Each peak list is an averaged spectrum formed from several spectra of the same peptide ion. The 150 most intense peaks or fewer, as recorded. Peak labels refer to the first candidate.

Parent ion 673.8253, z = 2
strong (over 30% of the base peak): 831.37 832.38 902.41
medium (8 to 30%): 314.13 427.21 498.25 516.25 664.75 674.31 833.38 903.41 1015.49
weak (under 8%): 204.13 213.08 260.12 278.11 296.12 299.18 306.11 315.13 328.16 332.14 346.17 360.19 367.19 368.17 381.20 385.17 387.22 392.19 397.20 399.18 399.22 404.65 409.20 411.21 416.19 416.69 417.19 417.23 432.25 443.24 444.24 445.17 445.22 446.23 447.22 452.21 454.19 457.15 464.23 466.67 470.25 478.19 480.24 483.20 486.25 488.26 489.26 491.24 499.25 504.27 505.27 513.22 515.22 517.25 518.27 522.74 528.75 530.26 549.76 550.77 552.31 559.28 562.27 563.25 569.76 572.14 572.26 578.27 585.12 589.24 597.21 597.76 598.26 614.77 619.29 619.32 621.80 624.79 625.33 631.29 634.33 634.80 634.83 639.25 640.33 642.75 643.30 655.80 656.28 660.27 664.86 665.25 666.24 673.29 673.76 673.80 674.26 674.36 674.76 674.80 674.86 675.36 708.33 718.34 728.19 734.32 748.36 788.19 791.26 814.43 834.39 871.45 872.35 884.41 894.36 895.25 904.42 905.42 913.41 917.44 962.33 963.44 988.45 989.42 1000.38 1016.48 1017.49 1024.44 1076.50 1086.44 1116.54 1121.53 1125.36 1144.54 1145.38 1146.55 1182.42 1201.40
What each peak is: y4 at 504.27, y5 at 619.29, y6 at 734.32, y7 at 831.37, y7++ at 416.19, y8 at 902.41, y9 at 1015.49, y10 at 1116.54, b3 at 332.14, b4 at 445.22, b5 at 516.25, y4-H2O at 486.25, y8-H2O at 884.41, y10-H2O++ at 549.76, b2-H2O at 213.08, b3-H2O at 314.13, b4-H2O at 427.21, b5-H2O at 498.25, a4 at 417.23, a5 at 488.26, internal TTLA at 387.22, internal LAPD at 397.20, internal PDDE at 457.15, b3-H2O 13C at 315.13, a5 13C at 489.26, b5-H2O 13C at 499.25, b5 13C at 517.25, y7 13C at 832.38, y7 13C2 at 833.38, y7 13C3 at 834.39, y8 13C at 903.41, y8 13C2 at 904.42, y8 13C3 at 905.42, y9 13C at 1016.48, y9 13C2 at 1017.49
Call: ETTLAPDDEISR
Match probability: 99%
Molecular formula: C55H91N15O24
Cleavages seen: 7 of 11

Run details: The material is from Zea mays. Ions fragmented via CID.